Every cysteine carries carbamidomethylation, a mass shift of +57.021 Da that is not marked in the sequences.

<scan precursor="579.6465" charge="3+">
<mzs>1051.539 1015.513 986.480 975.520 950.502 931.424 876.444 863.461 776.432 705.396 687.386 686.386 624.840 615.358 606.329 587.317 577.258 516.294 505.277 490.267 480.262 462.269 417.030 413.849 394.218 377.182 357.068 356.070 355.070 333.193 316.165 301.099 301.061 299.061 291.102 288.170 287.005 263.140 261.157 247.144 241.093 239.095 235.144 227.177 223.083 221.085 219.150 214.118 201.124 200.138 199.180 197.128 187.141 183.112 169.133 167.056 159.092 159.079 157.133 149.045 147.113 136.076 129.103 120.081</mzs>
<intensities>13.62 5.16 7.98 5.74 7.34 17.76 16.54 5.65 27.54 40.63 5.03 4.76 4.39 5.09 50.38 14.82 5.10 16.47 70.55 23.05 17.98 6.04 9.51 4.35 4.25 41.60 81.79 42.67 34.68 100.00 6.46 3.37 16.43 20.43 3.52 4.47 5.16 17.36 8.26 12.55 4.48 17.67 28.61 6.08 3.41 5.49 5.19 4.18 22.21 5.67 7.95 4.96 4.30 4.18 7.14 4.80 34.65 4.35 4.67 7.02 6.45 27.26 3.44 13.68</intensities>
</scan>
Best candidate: YVNIPVTSSAVTPFGGK (99%)
Modifications: none | Theoretical neutral mass: 1735.9145 Da | Share of listed intensity explained: 45% | Backbone bonds with an ion: 13 of 16 | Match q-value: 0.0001 | Protein match: Androgen-induced gene 1 protein-like (LOC113492858, A0A7E5VDI4) | Residues: 24-40 | Neutral mass: 1735.918 Da | Order taken from the database: Y1-V2, P13-F14
Marked peaks: 120.081 [imm(F)], 129.103 [y1-H2O], 136.076 [imm(Y)], 147.113 [y1], 169.133 [int PV-CO], 183.112 [int VT-H2O], 197.128 [int PV], 201.124 [int VT], 214.118 [int VN], 235.144 [a2], 261.157 [y3], 263.140 [b2], 377.182 [b3], 462.269 [a4], 490.267 [b4], 505.277 [y5], 587.317 [b5], 606.329 [y6], 686.386 [b6], 687.386 [y7-H2O], 705.396 [y7], 776.432 [y8], 863.461 [y9], 950.502 [y10], 1015.513 [b10-NH3], 1051.539 [y11]

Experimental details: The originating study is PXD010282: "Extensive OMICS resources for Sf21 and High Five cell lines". Species in the dataset: Spodoptera frugiperda and Trichoplusia ni. Cleaved with trypsin. Processing: isotope clusters collapsed and converted to charge 1; other peaks left as measured.